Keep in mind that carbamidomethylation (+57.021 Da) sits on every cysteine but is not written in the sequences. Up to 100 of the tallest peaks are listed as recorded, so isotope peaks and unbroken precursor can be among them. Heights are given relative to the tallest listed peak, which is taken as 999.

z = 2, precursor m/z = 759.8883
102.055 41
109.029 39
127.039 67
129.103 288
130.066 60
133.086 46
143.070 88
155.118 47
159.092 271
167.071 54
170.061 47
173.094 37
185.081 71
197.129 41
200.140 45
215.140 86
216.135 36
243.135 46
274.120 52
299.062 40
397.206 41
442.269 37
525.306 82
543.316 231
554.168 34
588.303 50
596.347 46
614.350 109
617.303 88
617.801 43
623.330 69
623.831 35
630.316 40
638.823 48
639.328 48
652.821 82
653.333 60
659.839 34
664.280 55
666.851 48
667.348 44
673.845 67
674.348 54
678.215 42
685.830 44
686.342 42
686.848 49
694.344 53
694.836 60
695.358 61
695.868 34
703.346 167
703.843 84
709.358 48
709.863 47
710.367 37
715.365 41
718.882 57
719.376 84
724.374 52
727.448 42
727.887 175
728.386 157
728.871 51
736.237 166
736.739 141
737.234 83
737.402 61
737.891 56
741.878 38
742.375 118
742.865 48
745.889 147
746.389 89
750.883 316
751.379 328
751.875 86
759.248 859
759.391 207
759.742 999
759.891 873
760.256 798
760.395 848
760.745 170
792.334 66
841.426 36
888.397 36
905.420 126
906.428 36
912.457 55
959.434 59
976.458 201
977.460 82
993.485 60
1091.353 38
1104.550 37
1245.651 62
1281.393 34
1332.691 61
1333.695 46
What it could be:
1) CKIM[+15.9949]DQAITVGAPV (moderate, 75%)
2) CKIM[+15.9949]DQIATVGAPV (very low, 25%)
Identified fragments for the leading candidate: 215.14 -> y2, 442.27 -> y5, 543.32 -> y6, 727.45 -> y8, 664.28 -> b5, 792.33 -> b6, 976.46 -> b8, 617.30 -> b11++, 652.82 -> b12++, 197.13 -> y2-H2O, 525.31 -> y6-H2O, 912.46 -> b8-CH4SO, 959.43 -> b8-NH3, 727.89 -> precursor-CH4SO++, 750.88 -> precursor-H2O++, 751.38 -> precursor-NH3++, 759.89 -> precursor++, 617.80 -> b11++ isotope, 728.39 -> precursor-CH4SO++ isotope, 751.88 -> precursor-NH3++ isotope, 760.40 -> precursor++ isotope, 977.46 -> b8 isotope

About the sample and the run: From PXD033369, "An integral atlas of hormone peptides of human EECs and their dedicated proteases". Sample organism: Homo sapiens. Sample conditions: genotype: wild type. These are peptides measured without any protease digest. Instrument of acquisition: Orbitrap Exploris 480.